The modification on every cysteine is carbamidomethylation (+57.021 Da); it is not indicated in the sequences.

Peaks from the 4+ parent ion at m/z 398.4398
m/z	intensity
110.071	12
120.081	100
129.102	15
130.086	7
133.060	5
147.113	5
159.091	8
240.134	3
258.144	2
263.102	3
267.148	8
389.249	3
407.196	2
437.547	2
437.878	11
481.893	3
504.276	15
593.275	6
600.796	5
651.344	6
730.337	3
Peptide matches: {"FDQKDVQHWMEK": 0.99}
Elemental formula: C71H103N19O21S; Error: +0.3 ppm; Share of listed intensity explained: 76%; Bonds covered: 7 of 11; From protein: 6,7-dihydropteridine reductase (nfnB, Q88K59); Location: 130-141; Observed mass: 1589.730 Da
Interpreted peaks: y1 = 147.113, y3 = 407.196, y4 = 593.275, y5 = 730.337, y9^2 = 600.796, y11^3 = 481.893, b2 = 263.102, y1-H2O = 129.102, y1-NH3 = 130.086, y2-H2O = 258.144, imm H = 110.071, imm F = 120.081, imm W = 159.091

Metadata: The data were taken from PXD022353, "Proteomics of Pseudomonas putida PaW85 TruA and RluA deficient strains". The biological material was derived from Pseudomonas putida KT2440. Sample conditions: strain: PaW85 (KT2440 isogenic); material: whole cells; genotype: wild type; medium: M9 glucose + casamino acids; time: mid-log phase. Peptides were generated by digestion with trypsin. Mass spectrometer used: LTQ Orbitrap XL.